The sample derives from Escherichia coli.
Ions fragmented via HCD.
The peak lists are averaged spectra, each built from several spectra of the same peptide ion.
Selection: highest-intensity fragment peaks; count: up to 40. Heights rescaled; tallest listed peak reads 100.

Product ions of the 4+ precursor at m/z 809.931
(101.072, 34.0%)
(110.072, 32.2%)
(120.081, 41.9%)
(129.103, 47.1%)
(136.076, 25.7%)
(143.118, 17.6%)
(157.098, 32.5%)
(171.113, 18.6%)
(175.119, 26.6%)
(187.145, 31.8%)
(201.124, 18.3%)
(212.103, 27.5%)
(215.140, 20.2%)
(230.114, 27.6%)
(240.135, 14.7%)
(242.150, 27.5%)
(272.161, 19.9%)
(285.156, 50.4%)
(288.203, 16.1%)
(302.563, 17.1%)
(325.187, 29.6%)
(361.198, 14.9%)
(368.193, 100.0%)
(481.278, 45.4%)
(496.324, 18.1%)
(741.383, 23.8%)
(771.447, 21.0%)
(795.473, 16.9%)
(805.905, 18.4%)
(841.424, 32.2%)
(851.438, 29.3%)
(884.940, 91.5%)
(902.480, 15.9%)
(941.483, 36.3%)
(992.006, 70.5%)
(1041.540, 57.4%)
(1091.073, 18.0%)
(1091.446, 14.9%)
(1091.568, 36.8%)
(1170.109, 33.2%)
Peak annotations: 101.072 -> immonium Q; 110.072 -> immonium H; 129.103 -> a1; 143.118 -> internal LG-CO; 157.098 -> b1; 171.113 -> internal LG; 187.145 -> internal TL-CO; 201.124 -> internal TV; 212.103 -> internal QT-H2O; 215.140 -> internal TL; 230.114 -> internal QT; 242.150 -> y6^3; 272.161 -> internal TLG; 285.156 -> b2; 368.193 -> b3-H2O; 481.278 -> b4-H2O; 496.324 -> y4; 741.383 -> y13^2; 795.473 -> y7; 805.905 -> y14^2; 841.424 -> y15^2; 884.940 -> y16^2; 941.483 -> y17^2; 992.006 -> y18^2; 1041.540 -> y19^2; 1091.073 -> y20^2; 1091.568 -> y20^2 iso1; 1170.109 -> y22^2
Possible sequences:
1. [Carbamyl]-LQTLGLTQGTVVTISAEGEDEQKAVEHLVK (confidence 0.90)
Modified residues: carbamylation on the N-terminus; Calculated mass: 3235.6936 Da; Explained intensity: 79%; Source protein: Phosphocarrier protein HPr (ptsH, P0AA04); Taxon: Escherichia coli; Residues the ladder does not order: T3-Q8, G9-T10, G18-K23, V25-E26, H27-K30